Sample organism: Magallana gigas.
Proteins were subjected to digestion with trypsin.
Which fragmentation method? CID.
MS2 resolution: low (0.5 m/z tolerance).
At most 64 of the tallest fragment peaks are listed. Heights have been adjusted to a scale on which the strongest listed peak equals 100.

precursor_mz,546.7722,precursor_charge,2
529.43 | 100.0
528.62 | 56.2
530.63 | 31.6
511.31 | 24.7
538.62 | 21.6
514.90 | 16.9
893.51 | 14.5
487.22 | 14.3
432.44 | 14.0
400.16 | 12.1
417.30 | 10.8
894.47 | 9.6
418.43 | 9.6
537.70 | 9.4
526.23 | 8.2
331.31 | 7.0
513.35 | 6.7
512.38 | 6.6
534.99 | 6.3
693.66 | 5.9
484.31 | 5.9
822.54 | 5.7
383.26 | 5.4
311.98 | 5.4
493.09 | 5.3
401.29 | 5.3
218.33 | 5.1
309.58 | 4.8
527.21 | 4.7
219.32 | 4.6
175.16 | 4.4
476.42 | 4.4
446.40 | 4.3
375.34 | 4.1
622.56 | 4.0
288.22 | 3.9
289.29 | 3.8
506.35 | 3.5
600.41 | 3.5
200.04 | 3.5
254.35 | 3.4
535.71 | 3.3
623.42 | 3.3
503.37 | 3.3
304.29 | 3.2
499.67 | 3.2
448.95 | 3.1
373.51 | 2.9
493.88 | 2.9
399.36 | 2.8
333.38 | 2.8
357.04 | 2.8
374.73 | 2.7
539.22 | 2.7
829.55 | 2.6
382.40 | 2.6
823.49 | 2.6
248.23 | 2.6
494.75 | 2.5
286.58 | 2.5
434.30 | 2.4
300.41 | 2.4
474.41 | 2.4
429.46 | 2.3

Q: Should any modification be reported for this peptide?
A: Affirmative: oxidation on M8.

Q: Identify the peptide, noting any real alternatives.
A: AKAEAEQM[+15.9949]AK
Est. probability: 99%

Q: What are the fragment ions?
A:
y2	218.33
b3-NH3	254.35
b4-H2O	382.40
b4-NH3	383.26
b4	400.16
y9++	511.31
precursor-H2O++	537.70
b6	600.41
y7	822.54
y7 isotope	823.49
y8	893.51
y8 isotope	894.47